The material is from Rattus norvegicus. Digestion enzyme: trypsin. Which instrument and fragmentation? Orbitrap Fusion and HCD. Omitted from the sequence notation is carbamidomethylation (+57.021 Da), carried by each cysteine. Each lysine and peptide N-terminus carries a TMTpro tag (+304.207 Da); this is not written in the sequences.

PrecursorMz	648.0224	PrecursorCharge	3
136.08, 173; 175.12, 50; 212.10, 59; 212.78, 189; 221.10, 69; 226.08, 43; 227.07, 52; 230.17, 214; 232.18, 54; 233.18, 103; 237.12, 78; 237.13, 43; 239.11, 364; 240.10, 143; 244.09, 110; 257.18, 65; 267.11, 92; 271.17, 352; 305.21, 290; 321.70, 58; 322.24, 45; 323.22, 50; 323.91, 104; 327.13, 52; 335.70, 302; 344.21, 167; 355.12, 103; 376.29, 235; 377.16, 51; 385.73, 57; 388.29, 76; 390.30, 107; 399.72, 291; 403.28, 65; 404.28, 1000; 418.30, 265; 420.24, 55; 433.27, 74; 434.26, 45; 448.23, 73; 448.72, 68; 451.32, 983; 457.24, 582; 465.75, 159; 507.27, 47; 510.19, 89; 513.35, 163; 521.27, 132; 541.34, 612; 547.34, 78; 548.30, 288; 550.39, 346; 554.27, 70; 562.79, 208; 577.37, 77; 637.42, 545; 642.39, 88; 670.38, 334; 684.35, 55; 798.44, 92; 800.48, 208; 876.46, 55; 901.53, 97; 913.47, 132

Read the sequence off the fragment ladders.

The precursor appears at m/z 648.0224 with charge 3+; its neutral mass is 1941.045 Da.

y ladder from the C-terminus, baseline water + proton = 19.018:
y1 451.32: +432.30 = K(+304.21)
y2 550.39: +99.07 = V
y3 637.42: +87.03 = S
y4 800.48: +163.06 = Y
y5 901.53: +101.05 = T
Final y -> MH+: 1040.52 = a gap, left open

b series from the N-terminal end, starting value H+ (1.007):
b1 404.28: +403.27 = V with the terminal +304.21
b2 541.34: +137.06 = H
b3 670.38: +129.04 = E
b4 798.44: +128.06 = Q
b5 913.47: +115.03 = D

Joining the ladders at b 913.47 and y 901.53: 128.06 = Q

Spectrum assigned to VHEQDQTYSVK (calc. 1941.045 Da).

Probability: 99%
Interpreted peaks: 451.32 y1, 550.39 y2, 637.42 y3, 800.48 y4, 901.53 y5, 404.28 b1, 541.34 b2, 271.17 b2(2+), 670.38 b3, 335.70 b3(2+), 798.44 b4, 399.72 b4(2+), 913.47 b5, 457.24 b5(2+), 521.27 b6(2+), 448.23 b5-18(2+), 448.72 b5-17(2+), 562.79 b7-18(2+), 376.29 a1, 513.35 a2, 642.39 a3, 239.11 int HE-28, 244.09 int QD, 267.11 int HE, 510.19 int HEQD, 136.08 Y immonium, 305.21 intact tag